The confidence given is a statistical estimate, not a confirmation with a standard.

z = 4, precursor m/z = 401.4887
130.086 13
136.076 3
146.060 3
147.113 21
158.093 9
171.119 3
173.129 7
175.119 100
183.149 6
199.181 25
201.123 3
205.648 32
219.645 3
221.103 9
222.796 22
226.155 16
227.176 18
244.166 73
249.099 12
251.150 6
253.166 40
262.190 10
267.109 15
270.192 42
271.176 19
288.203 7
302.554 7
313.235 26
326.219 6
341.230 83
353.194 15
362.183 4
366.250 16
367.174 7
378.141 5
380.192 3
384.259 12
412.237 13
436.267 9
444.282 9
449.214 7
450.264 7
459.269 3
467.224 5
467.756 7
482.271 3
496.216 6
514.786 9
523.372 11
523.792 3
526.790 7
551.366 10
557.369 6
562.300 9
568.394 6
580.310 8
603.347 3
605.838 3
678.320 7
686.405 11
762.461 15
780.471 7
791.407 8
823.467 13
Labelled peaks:
mz,ion
130.086,y1-17
147.113,y1
171.119,b3^2
173.129,IS-28 internal
201.123,IS internal
219.645,b4^2
226.155,y2-18
244.166,y2
249.099,HE-18 internal
253.166,b2-17
267.109,HE internal
270.192,b2
313.235,a3
341.230,b3
362.183,HEI-18 internal
367.174,TQH internal
380.192,HEI internal
412.237,y7^2
444.282,y4
450.264,b8-18^2
459.269,b8^2
467.224,HEIS internal
467.756,y8-17^2
496.216,TQHE internal
514.786,b9-18^2
523.372,a5
523.792,b9^2
526.790,y9^2
551.366,b5
557.369,y5
686.405,y6
762.461,b7-18
780.471,b7
823.467,y7
Top candidate: LRAPLTQHEISLPK (confident)
Modified residues: none
Elemental formula: C72H123N21O20
Error: +0.2 ppm
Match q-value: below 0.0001
From protein: Indole-3-acetate beta-glucosyltransferase (KK1_037009, A0A151RGP2)
Protein positions: 153-166
Taxon: Cajanus cajan

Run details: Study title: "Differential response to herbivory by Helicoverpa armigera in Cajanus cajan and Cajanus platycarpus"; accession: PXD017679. Biological source: Cajanus cajan. The digestion used trypsin. The instrument used was Q Exactive HF.